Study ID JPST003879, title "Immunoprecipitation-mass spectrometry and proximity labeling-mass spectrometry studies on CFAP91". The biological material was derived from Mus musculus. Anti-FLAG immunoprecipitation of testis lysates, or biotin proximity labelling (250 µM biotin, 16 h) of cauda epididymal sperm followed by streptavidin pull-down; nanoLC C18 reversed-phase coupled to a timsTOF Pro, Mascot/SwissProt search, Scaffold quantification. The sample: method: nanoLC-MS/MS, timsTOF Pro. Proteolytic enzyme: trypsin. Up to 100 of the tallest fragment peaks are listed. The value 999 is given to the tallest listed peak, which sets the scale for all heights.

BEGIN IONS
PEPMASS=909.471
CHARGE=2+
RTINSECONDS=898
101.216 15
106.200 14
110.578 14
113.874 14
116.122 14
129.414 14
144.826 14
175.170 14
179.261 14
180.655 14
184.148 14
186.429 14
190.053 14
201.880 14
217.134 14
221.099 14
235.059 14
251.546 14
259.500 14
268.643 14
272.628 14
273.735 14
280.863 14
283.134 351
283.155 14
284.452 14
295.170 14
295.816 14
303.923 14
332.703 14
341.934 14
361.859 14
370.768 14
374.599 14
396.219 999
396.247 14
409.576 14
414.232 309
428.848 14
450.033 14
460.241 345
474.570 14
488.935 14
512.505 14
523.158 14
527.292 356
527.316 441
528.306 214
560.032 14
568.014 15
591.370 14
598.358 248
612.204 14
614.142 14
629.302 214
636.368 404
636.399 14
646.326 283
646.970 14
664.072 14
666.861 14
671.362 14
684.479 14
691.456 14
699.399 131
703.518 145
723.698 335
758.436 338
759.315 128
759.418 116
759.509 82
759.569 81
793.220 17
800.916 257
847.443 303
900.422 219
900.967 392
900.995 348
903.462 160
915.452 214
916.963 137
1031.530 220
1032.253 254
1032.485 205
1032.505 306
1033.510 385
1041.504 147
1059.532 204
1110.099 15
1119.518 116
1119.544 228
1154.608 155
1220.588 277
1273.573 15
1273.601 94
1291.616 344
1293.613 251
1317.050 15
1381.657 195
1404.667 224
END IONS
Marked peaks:
y4+ 460.241
y5+ +W 646.326
y6+ +L 759.418
y8+ +GS 903.462
y9+ +E 1032.505
y10+ +S 1119.544
y11+ +T 1220.588
y12+ +A 1291.616
b4+ 414.232
b5+ +I 527.316
b6+ +A 598.358
b7+ +T 699.399
b11+ 1059.532
y5-NH3+ 629.302
y12-H2O+ 1273.601
y15-H2O++ 800.916
b3-H2O+ 283.134
b4-H2O+ 396.219
b11-H2O+ 1041.504
b12-H2O+ 1154.608
a11+ 1031.530
p-NH3++ 900.967
y9+ iso1 1033.510
Matches:
1. (+57.02)-AATIIATSEGSLWGLDR (prob. 0.75)